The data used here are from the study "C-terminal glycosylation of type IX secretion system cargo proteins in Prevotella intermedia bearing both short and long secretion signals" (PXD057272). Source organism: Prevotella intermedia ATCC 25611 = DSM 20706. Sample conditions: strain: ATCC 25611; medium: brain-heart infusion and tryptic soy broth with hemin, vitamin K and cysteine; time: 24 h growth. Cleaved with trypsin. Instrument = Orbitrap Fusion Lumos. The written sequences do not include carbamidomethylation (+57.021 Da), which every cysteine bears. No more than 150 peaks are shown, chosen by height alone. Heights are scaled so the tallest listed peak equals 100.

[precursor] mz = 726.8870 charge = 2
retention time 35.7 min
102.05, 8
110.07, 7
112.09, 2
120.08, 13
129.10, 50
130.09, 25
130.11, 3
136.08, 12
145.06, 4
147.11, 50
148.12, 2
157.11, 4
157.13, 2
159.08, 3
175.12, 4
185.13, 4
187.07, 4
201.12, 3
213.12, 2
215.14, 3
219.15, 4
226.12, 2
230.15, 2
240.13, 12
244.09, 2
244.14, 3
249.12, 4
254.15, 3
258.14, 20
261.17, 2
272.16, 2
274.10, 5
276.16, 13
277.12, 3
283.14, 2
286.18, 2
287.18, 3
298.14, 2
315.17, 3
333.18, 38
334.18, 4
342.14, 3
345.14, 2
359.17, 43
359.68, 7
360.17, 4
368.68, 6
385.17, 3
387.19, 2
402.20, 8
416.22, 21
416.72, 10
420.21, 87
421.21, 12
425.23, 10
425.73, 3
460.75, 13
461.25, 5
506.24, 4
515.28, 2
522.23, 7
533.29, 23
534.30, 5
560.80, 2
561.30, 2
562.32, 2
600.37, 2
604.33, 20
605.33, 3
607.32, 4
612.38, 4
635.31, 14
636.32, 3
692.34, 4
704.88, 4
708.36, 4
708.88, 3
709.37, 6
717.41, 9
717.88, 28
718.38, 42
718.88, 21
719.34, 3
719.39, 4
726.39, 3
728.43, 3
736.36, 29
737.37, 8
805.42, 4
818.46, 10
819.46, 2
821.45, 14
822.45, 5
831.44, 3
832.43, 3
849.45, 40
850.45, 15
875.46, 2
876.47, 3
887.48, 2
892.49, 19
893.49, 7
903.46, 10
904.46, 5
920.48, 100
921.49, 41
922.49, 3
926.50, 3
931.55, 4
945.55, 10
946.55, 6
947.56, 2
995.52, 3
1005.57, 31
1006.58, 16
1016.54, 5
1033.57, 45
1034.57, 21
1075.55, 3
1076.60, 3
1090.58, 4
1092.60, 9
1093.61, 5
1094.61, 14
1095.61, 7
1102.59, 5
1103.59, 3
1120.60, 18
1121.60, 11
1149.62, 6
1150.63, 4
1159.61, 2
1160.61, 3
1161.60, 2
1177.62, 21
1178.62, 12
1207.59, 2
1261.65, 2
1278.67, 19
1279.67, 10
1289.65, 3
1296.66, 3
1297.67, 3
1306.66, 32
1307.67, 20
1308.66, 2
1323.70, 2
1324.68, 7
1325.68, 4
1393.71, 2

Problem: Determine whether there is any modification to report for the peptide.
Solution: No reportable modification.

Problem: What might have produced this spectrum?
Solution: RSDYLTLAISGEK
ID confidence: near certain

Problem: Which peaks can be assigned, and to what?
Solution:
y1	147.11
y2	276.16
y3	333.18
y4	420.21
y5	533.29
y6	604.33
y7	717.41
y8	818.46
y9	931.55
y10	1094.61
y12	1296.66
b2	244.14
b3	359.17
b4	522.23
b5	635.31
b6	736.36
b6^2	368.68
b7	849.45
b7^2	425.23
b8	920.48
b8^2	460.75
b9	1033.57
b10	1120.60
b10^2	560.80
b11	1177.62
b12	1306.66
y1-H2O	129.10
y1-NH3	130.09
y2-H2O	258.14
y3-H2O	315.17
y4-H2O	402.20
y5-H2O	515.28
y10-H2O	1076.60
y12-H2O	1278.67
b3-NH3	342.14
b6-H2O^2	359.68
b7-H2O	831.44
b7-NH3	832.43
b7-H2O^2	416.22
b8-NH3	903.46
b9-NH3	1016.54
b10-H2O	1102.59
b11-H2O	1159.61
b12-NH3	1289.65
a5	607.32
a6	708.36
a7	821.45
a8	892.49
a9	1005.57
a10	1092.60
a11	1149.62
precursor-H2O^2	717.88
precursor-NH3^2	718.38
int. SG	145.06
int. LA-CO	157.13
int. GE-CO	159.08
int. LA	185.13
int. GE	187.07
int. IS	201.12
int. LT	215.14
int. AIS-H2O	254.15
int. AIS	272.16
int. SGE	274.10
int. TLA	286.18
int. ISGE	387.19
E immonium	102.05
R-NH3 immonium	112.09
Y immonium	136.08
y1-H2O M+1	130.11
y1 M+1	148.12
y3 M+1	334.18
b3 M+1	360.17
b7-H2O^2 M+1	416.72
y4 M+1	421.21
b7^2 M+1	425.73
b8^2 M+1	461.25
y5 M+1	534.30
b10^2 M+1	561.30
y6 M+1	605.33
b5 M+1	636.32
precursor-NH3^2 M+1	718.88
precursor-NH3^2 M+2	719.39
b6 M+1	737.37
y8 M+1	819.46
a7 M+1	822.45
b7 M+1	850.45
a8 M+1	893.49
b8-NH3 M+1	904.46
b8 M+1	921.49
b8 M+2	922.49
a9 M+1	1006.58
b9 M+1	1034.57
a10 M+1	1093.61
y10 M+1	1095.61
b10-H2O M+1	1103.59
b10 M+1	1121.60
a11 M+1	1150.63
b11-H2O M+1	1160.61
b11 M+1	1178.62
y12-H2O M+1	1279.67
y12 M+1	1297.67
b12 M+1	1307.67
b12 M+2	1308.66

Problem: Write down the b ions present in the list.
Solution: b2, b3, b4, b5, b6, b7, b8, b9, b10, b11 and b12.

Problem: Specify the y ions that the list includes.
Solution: y1, y2, y3, y4, y5, y6, y7, y8, y9, y10 and y12.